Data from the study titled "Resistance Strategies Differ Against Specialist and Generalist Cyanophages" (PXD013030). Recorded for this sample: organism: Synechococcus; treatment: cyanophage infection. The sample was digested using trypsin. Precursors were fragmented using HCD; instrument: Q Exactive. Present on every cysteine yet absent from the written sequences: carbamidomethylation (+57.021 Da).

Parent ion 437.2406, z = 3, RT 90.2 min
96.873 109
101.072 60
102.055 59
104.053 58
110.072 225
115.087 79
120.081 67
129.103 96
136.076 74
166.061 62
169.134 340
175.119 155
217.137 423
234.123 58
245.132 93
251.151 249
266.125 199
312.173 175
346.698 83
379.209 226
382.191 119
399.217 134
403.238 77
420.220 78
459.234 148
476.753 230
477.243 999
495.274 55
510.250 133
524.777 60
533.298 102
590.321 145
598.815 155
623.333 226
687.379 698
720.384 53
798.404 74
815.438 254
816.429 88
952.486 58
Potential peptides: {"IMIHQPLGGTSR": "99%"}
Modifications: none; Chemical formula: C56H96N18O16S; Calculated mass: 1308.6972 Da; Intensity explained: 82%; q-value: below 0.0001
Fragment ions: 477.243 = y5; 687.379 = y7; 217.137 = a2; 815.438 = y8; 251.151 = internal IH; 476.753 = y9++; 379.209 = internal IHQ; 623.333 = b5; 110.072 = Imm-H; 266.125 = internal HQ; 312.173 = b5++; 175.119 = y1; 598.815 = y11++; 459.234 = y5-H2O; 590.321 = y6; 399.217 = y8-H2O++; 510.250 = internal MIHQ; 382.191 = internal MIH; 533.298 = y10++; 245.132 = b2; 420.220 = y4; 798.404 = y8-NH3; 524.777 = b10++; 101.072 = Imm-Q; 952.486 = y9; 104.053 = Imm-M; 495.274 = b4; 720.384 = b6